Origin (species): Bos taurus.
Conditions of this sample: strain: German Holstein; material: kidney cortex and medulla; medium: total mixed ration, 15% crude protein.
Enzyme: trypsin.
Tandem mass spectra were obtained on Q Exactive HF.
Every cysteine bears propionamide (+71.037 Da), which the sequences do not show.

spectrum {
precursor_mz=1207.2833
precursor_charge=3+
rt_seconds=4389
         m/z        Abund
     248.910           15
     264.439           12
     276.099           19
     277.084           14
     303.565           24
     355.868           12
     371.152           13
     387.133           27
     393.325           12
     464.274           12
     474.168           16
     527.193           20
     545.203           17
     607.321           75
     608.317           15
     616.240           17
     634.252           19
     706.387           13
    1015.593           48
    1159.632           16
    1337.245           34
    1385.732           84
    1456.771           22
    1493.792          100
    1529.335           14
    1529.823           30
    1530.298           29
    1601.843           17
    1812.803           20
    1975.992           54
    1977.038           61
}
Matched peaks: 607.321 is y5; 706.387 is y6; 1015.593 is y9; 1159.632 is y11; 1385.732 is y13; 1456.771 is y14; 1975.992 is y19; 1337.245 is y25++; 1493.792 is y28++; 1529.335 is y29++; 277.084 is b2; 634.252 is b6; 1601.843 is y15-H2O; 387.133 is b3-H2O; 474.168 is b4-H2O; 545.203 is b5-H2O; 616.240 is b6-H2O; 276.099 is internal M(ox)Q; 371.152 is internal PEGS
Suggested sequence: EM(ox)QSAAPSEPVLFLKPSTAYAPEGSPVLVPAYTR
Probability: 90%
Elemental formula: C164H255N39O51S
Share of listed intensity explained: 70%
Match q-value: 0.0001
From protein: Oxaloacetate tautomerase FAHD1, mitochondrial (FAHD1, Q2HJ98)
Residues: 30-63
Protein's organism: Bos taurus
Neutral mass: 3618.828 Da